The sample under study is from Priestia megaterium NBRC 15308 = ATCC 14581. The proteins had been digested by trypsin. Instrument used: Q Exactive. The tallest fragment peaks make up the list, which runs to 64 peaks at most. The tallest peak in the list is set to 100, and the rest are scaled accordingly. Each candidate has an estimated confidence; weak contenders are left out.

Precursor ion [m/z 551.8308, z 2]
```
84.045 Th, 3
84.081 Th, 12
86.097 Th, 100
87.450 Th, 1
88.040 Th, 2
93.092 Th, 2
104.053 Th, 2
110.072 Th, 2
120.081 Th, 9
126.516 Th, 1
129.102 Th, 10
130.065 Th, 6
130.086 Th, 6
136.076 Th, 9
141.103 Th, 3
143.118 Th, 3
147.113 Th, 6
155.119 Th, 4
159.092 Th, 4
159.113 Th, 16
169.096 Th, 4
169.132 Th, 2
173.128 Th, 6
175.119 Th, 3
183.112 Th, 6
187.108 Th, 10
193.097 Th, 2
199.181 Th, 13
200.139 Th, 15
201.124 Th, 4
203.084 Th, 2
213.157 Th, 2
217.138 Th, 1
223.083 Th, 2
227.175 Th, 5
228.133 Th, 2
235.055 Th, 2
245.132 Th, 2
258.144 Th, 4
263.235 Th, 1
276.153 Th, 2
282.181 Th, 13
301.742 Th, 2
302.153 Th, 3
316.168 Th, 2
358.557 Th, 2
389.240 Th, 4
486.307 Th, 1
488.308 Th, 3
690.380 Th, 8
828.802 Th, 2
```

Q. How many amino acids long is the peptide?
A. Peptide length = 10 residues.

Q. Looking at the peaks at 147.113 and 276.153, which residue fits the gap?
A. For a gap of 129.040, the match is glutamate (E), with residue mass 129.043.

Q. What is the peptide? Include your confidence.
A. VSLIMAVLEK (near certain)

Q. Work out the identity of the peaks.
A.
ion	m/z
y1	147.11
y2	276.15
y3	389.24
y4	488.31
y6	690.38
b2	187.11
y1-H2O	129.10
y1-NH3	130.09
y2-H2O	258.14
b2-H2O	169.10
b3-H2O	282.18
a2	159.11
SL-CO internal	173.13
SL-H2O internal	183.11
LI-CO internal	199.18
SL internal	201.12
MA internal	203.08
IM-CO internal	217.14
LI internal	227.18
IM internal	245.13
MAV internal	302.15
IMA internal	316.17
immonium E-H2O	84.05
immonium K-NH3	84.08
immonium L/I	86.10
immonium M	104.05

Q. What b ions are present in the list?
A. b2.

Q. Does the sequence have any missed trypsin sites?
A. The peptide contains none.

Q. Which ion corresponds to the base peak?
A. At m/z 86.097 the ion is immonium L/I, which denotes the immonium ion of leucine or isoleucine.